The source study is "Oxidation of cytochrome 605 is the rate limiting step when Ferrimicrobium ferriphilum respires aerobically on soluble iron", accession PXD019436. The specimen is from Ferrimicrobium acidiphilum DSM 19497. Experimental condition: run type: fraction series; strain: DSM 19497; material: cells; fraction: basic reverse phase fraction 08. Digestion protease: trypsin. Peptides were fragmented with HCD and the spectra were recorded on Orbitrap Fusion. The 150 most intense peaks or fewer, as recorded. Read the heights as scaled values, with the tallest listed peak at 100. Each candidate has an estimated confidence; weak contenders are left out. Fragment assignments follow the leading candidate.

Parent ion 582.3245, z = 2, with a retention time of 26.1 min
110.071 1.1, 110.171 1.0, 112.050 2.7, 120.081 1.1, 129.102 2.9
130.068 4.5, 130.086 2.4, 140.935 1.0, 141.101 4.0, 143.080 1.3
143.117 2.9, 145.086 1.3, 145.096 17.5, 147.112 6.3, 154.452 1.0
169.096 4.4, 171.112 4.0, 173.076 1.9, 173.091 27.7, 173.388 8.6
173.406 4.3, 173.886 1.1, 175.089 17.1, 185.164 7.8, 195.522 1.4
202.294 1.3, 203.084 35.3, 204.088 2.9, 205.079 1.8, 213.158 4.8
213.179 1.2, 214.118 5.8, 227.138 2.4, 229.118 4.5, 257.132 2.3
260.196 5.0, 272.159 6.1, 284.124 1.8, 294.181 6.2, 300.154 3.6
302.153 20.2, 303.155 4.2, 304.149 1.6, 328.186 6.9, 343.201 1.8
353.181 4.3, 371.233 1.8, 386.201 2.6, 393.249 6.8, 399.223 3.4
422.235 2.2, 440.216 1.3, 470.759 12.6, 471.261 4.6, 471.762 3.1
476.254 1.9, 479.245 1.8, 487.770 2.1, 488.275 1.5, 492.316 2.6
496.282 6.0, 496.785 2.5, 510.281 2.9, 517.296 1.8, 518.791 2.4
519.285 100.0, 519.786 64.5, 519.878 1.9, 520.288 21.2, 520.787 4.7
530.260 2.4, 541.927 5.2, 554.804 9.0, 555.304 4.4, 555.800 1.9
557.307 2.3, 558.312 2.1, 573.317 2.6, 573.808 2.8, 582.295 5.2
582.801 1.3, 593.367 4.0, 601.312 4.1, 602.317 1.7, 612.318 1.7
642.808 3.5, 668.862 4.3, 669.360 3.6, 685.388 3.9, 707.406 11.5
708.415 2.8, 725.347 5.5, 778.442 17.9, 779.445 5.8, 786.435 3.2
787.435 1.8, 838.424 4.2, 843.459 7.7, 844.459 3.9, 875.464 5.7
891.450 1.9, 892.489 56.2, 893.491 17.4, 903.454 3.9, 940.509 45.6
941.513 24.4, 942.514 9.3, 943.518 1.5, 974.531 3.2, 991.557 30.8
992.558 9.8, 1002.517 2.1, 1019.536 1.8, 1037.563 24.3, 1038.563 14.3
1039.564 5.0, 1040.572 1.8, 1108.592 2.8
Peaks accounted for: 147.112 y1+ +K | 294.181 y2+ +F | 393.249 y3+ +V | 492.316 y4+ +V | 593.367 y5+ +T | 707.406 y6+ +N | 778.442 y7+ +A | 892.489 y8+ +N | 991.557 y9+ +V | 496.282 y9++ | 173.091 b2+ +TA | 272.159 b3+ +V | 386.201 b4+ +N | 129.102 y1-H2O+ | 130.086 y1-NH3+ | 875.464 y8-NH3+ | 974.531 y9-NH3+ | 487.770 y9-NH3++ | 440.216 b5-NH3+ | 145.096 a2+ | 573.317 precursor-H2O++ | 573.808 precursor-NH3++ | 120.081 imm. F | 488.275 y9-NH3++ 13C | 496.785 y9++ 13C | 708.415 y6+ 13C | 779.445 y7+ 13C | 893.491 y8+ 13C | 992.558 y9+ 13C
What it could be:
#1 TAVNANTVVFK - 0.99
Theoretical neutral mass: 1162.6346 Da; Precursor mass error: -0.2 ppm; Share of listed intensity explained: 30%; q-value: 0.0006; Taxon: Ferrimicrobium acidiphilum; Peptide ends: one end was not made by the enzyme